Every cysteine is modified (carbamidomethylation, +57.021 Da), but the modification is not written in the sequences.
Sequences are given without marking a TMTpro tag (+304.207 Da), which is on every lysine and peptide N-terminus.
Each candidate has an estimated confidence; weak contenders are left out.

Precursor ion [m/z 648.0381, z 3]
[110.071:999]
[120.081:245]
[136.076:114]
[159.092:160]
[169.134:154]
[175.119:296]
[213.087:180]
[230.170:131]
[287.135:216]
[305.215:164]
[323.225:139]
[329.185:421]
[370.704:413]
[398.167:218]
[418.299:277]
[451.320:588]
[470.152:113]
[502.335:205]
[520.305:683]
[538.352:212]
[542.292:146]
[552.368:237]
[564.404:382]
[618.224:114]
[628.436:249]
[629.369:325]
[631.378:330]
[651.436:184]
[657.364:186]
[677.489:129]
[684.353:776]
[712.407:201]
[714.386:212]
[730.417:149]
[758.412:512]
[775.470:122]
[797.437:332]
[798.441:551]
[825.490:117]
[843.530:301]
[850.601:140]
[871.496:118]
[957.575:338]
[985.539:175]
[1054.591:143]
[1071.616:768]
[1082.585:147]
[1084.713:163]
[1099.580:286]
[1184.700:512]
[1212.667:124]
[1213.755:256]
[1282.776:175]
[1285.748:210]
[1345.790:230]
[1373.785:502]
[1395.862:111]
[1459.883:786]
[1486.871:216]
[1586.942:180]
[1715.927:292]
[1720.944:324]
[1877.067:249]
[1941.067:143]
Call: TNHTLNNLVETLLR [99%]
Theoretical neutral mass: 1941.0968 Da | Mass error: -2.2 ppm | Bond coverage: 10 of 13 | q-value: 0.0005 | Protein: E3 ubiquitin-protein ligase TRIM35 (Trim35, Q5RKG6) | Residues: 71-84 | Taxon: Rattus norvegicus | Order not shown by the fragments: T1-N2, T11-L13
Peak assignments: 110.071 [Imm-H] | 175.119 [y1] | 305.215 [whole tag] | 329.185 [b3^2] | 370.704 [b4-H2O^2] | 502.335 [y4] | 520.305 [b2] | 629.369 [a3] | 631.378 [y5] | 657.364 [b3] | 730.417 [a4] | 758.412 [b4] | 843.530 [y7] | 871.496 [b5] | 957.575 [y8] | 985.539 [b6] | 1054.591 [y9-NH3] | 1071.616 [y9] | 1099.580 [b7] | 1184.700 [y10] | 1212.667 [b8] | 1285.748 [y11]

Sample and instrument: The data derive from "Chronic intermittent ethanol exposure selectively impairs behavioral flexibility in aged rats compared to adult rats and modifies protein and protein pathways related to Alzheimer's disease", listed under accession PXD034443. The sample comes from Rattus norvegicus. Recorded for this sample: material: hippocampus; time: young adult (8 weeks old at start); tmt mix: ethanol gavage and water gavage rats; fraction: 15. Proteolysis: trypsin. Mass spectrometer used: Q Exactive HF.